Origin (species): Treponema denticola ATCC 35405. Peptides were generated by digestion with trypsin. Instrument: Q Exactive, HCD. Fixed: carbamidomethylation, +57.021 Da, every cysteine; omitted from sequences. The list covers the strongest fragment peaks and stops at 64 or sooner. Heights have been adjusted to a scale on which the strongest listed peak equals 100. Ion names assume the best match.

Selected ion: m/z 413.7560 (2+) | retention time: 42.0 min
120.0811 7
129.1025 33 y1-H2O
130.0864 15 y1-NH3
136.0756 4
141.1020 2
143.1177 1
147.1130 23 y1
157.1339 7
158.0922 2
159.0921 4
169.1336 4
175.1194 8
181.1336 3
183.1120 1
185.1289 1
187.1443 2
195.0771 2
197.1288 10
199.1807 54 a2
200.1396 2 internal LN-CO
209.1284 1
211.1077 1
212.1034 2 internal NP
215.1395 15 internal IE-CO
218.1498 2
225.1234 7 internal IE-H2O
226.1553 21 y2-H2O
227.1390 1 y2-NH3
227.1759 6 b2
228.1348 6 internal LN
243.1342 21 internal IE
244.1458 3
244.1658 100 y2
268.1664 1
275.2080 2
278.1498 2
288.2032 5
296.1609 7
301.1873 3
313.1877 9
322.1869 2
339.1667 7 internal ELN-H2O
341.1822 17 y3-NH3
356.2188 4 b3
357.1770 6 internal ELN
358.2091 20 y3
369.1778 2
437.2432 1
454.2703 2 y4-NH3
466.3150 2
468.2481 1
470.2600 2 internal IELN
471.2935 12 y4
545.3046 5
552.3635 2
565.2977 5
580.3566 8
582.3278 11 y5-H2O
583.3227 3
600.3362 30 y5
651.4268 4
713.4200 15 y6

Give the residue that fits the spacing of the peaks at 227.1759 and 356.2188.
gap=129.0429; residue=glutamate (E); residue mass=129.0426

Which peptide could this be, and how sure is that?
1) IIELNPK [99%]

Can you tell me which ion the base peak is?
Ion y2 is the peak at m/z 244.1658: the last 2 residues (PK), charge 1+.

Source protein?
TPR domain protein (TDE_0430, Q73QL3), residues 100 to 106.